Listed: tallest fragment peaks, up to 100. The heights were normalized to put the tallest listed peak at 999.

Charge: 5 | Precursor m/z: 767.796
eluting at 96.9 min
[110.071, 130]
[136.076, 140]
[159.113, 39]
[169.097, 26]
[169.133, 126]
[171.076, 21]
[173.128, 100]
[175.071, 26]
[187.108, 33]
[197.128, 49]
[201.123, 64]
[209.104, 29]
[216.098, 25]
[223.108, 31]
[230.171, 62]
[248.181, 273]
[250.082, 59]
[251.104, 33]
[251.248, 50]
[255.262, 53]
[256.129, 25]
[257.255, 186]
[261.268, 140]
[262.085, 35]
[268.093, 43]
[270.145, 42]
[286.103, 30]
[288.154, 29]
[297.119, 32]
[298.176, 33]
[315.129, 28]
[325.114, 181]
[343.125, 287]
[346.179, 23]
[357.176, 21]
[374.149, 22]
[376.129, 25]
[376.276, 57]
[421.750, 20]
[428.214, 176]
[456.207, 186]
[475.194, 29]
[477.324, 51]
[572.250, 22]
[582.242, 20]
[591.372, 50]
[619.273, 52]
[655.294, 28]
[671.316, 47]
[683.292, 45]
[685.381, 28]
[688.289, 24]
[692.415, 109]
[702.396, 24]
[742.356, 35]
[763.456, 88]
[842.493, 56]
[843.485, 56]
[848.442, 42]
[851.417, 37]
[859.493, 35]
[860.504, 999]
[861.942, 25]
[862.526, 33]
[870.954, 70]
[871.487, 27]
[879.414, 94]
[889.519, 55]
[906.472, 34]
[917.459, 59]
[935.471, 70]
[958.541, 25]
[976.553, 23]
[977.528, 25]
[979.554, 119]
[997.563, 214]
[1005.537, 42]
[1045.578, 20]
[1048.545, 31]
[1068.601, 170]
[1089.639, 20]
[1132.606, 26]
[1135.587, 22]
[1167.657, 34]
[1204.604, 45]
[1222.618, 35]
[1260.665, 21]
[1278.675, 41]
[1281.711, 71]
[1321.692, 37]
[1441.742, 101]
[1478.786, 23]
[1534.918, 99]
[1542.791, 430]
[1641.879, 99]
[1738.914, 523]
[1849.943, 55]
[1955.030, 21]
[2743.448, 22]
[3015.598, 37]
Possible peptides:
1. [TMT6plex]-Q[Ammonia-loss]SSGLYSLSSVVSVTSSSQPVTC[Carbamidomethyl]NVAHPATNTK[TMT6plex] 60%
2. something else 40%
Fragment matches: {"y1": 376.276, "y2": 477.324, "y3": 591.372, "y4": 692.415, "y5": 763.456, "y6": 860.504, "y7": 997.563, "y8": 1068.601, "y10": 1281.711, "y11": 1441.742, "y12": 1542.791, "y14": 1738.914, "b6": 848.442, "b7": 935.471, "b8": 1048.545, "b9": 1135.587, "b10": 1222.618, "b11": 1321.692, "y6-H2O": 842.493, "y6-NH3": 843.485, "y6-H2O++": 421.750, "y7-H2O": 979.554, "y15-NH3": 1849.943, "b7-H2O": 917.459, "b10-H2O": 1204.604, "int SV-CO": 159.113, "int PA": 169.097, "int PV-CO": 169.133, "int SL-CO": 173.128, "int SS": 175.071, "int SV": 187.108, "int PV": 197.128, "int SL": 201.123, "int AH": 209.104, "int SQ": 216.098, "int YS-CO": 223.108, "int YS": 251.104, "int TC[Carbamidomethyl]": 262.085, "int PAT": 270.145, "int SLS": 288.154, "int PVT": 298.176, "int C[Carbamidomethyl]NV": 374.149, "int TC[Carbamidomethyl]N": 376.129, "int VTC[Carbamidomethyl]N": 475.194, "int PVTC[Carbamidomethyl]N": 572.250, "int PVTC[Carbamidomethyl]NV": 671.316, "H immonium": 110.071, "Y immonium": 136.076, "whole tag": 230.171}

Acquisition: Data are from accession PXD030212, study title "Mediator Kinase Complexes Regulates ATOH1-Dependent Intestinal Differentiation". This sample is of Mus musculus origin. The study asks how the Mediator kinases CDK8 and CDK19 control intestinal secretory cell differentiation. Mouse small intestinal organoids lacking both kinases were compared with wild-type organoids by phospho-proteomics, and Mediator and SWI/SNF interactors were identified by immunoprecipitation (MED1, MED12, ARID1A, IgG controls). The one deposited run is a TMT-multiplexed mix of conditions. The sample: material: small intestinal organoids. Proteins were cut into peptides with trypsin. Instrument: Orbitrap Exploris 480.